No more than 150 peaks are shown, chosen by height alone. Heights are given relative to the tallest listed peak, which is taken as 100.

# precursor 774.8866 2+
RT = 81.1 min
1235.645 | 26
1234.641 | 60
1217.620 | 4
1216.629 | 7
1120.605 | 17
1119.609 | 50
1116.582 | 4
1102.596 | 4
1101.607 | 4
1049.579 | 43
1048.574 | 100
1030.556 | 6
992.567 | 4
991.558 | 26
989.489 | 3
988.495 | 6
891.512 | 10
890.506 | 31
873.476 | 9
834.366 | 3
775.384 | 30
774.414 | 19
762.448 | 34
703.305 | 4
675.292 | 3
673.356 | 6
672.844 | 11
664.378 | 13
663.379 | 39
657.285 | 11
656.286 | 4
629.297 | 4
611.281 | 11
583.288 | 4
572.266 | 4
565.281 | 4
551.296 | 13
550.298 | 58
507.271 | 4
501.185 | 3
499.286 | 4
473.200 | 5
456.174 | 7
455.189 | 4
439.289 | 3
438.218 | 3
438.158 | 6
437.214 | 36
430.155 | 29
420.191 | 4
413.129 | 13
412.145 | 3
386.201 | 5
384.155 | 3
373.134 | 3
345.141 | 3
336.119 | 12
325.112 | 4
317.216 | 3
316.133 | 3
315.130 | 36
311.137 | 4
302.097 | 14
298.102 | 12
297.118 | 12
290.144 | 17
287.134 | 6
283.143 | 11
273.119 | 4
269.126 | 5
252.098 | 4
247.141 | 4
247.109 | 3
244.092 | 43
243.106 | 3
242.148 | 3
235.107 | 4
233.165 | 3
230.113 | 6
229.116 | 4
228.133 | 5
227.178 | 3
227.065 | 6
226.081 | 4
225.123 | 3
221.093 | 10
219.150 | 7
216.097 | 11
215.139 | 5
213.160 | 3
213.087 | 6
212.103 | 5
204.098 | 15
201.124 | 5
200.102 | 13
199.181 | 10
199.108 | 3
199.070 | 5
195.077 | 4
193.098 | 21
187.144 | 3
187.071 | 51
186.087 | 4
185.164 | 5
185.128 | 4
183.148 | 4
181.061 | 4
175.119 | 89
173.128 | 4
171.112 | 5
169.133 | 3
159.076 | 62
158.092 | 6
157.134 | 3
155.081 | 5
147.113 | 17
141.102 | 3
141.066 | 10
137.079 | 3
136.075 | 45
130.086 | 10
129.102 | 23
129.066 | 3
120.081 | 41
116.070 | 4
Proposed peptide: DAQDAGTQVILFDR
Assignment confidence: almost certain, 99%
Molecular formula: C66H105N19O24; Calculated mass: 1547.7580 Da; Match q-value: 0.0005; Observed mass: 1547.759 Da; Order not fixed by the main ion series: D1-A2
Assigned peaks: immonium F 120.081 | int(AG) 129.066 | y1-NH3 158.092 | a2 159.076 | y1 175.119 | int(VI-CO) 185.164 | b2 187.071 | int(IL-CO) 199.181 | int(AQ) 200.102 | int(TQ-H2O) 212.103 | int(VI) 213.160 | int(QD-CO) 216.097 | int(IL) 227.178 | int(QV) 228.133 | int(TQ) 230.113 | int(QD) 244.092 | y2-NH3 273.119 | a3 287.134 | y2 290.144 | b3-H2O 297.118 | b3-NH3 298.102 | b3 315.130 | b3 iso1 316.133 | int(DAGT) 345.141 | int(GTQV) 386.201 | b4-H2O 412.145 | b4-NH3 413.129 | y3-NH3 420.191 | b4 430.155 | y3 437.214 | y3 iso1 438.218 | a5 473.200 | b5 501.185 | y4 550.298 | y4 iso1 551.296 | y5 663.379 | y5 iso1 664.378 | y12-H2O^2 672.844 | y12-H2O^2 iso1 673.356 | y6 762.448 | y7-NH3 873.476 | y7 890.506 | y7 iso1 891.512 | y8 991.558 | y8 iso1 992.567 | y9-H2O 1030.556 | y9 1048.574 | y9 iso1 1049.579 | y10-H2O 1101.607 | y10-NH3 1102.596 | y10 1119.609 | y10 iso1 1120.605 | y11-H2O 1216.629 | y11-H2O iso1 1217.620 | y11 1234.641 | y11 iso1 1235.645

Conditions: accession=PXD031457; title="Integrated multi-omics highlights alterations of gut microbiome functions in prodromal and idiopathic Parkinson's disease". Multi-omics study (metagenomics, metatranscriptomics, metabolomics and metaproteomics) of fecal microbiomes from people with Parkinson's disease, people with idiopathic REM sleep behaviour disorder (a prodrome of Parkinson's disease) and healthy controls. These runs are label-free metaproteomics of stool samples, aimed at functional differences of the gut microbiome between the groups. Experimental condition: organism: human gut metagenome; material: feces. Protein cleavage by trypsin. Measured on Q Exactive HF.